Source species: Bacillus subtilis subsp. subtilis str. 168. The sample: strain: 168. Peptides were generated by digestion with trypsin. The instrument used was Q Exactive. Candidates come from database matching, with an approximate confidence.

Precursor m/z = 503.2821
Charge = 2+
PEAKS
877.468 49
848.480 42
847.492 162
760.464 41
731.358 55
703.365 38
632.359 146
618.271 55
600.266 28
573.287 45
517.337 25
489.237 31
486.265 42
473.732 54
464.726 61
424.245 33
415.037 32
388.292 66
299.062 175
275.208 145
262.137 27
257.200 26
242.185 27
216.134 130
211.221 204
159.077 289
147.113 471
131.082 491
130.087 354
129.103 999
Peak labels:
m/z 147.113: y1
m/z 275.208: y2
m/z 388.292: y3
m/z 517.337: y4
m/z 632.359: y5
m/z 760.464: y6
m/z 847.492: y7
m/z 424.245: y7^2
m/z 159.077: b2
m/z 489.237: b5
m/z 618.271: b6
m/z 731.358: b7
m/z 129.103: y1-H2O
m/z 130.087: y1-NH3
m/z 600.266: b6-H2O
m/z 131.082: a2
m/z 703.365: a7
m/z 216.134: SK internal
m/z 242.185: IK internal
Candidate: SASKDEIKK
Confidence: almost certain
Close rivals: nothing close
Modifications: none | Formula: C42H76N12O16 | Calculated mass: 1004.5502 Da | Error: -0.6 ppm | Backbone bonds with an ion: 7 of 8 | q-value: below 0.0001 | Protein's organism: Bacillus subtilis | Order taken from the database: S1-A2